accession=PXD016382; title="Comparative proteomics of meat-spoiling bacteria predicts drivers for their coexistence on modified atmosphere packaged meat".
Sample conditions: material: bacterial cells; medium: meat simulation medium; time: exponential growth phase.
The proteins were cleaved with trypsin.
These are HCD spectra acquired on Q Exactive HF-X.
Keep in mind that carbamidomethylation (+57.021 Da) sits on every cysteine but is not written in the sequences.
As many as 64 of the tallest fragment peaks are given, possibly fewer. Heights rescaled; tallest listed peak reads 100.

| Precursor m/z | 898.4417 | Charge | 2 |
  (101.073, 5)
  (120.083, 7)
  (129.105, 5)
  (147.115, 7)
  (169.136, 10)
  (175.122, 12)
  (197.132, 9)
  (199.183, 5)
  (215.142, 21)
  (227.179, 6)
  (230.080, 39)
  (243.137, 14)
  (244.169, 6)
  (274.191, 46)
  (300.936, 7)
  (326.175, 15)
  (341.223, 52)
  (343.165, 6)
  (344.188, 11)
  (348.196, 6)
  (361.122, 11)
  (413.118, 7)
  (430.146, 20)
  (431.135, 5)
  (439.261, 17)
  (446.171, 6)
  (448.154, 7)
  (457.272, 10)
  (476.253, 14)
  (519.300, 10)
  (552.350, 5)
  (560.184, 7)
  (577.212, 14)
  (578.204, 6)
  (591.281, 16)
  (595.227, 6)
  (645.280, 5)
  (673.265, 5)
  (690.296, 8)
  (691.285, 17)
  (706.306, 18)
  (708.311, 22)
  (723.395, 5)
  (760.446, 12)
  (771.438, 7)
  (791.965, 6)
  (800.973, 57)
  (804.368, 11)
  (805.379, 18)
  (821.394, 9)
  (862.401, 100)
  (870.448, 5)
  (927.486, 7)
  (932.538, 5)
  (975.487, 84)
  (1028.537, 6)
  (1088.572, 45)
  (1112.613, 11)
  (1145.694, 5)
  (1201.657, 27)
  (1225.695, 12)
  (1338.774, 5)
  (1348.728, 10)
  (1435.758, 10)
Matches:
  DNMSFLIIGVDDSDVR (high, 99%)
Elemental formula: C76H122N20O28S
Calculated mass: 1794.8458 Da
Mass error: +12.8 ppm
Bonds covered: 13 of 15
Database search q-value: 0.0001
Measured neutral mass: 1794.869 Da
Annotated peaks:
120.083 imm(F)
175.122 y1
199.183 int(LI-28)
227.179 int(LI)
230.080 b2
274.191 y2
348.196 int(SFL)
361.122 b3
430.146 b4-18
448.154 b4
476.253 y4
577.212 b5-18
578.204 b5-17
591.281 y5
595.227 b5
690.296 b6-18
691.285 b6-17
706.306 y6
708.311 b6
804.368 b7-17
805.379 y7
821.394 b7
862.401 y8
975.487 y9
1088.572 y10
1201.657 y11
1348.728 y12
1435.758 y13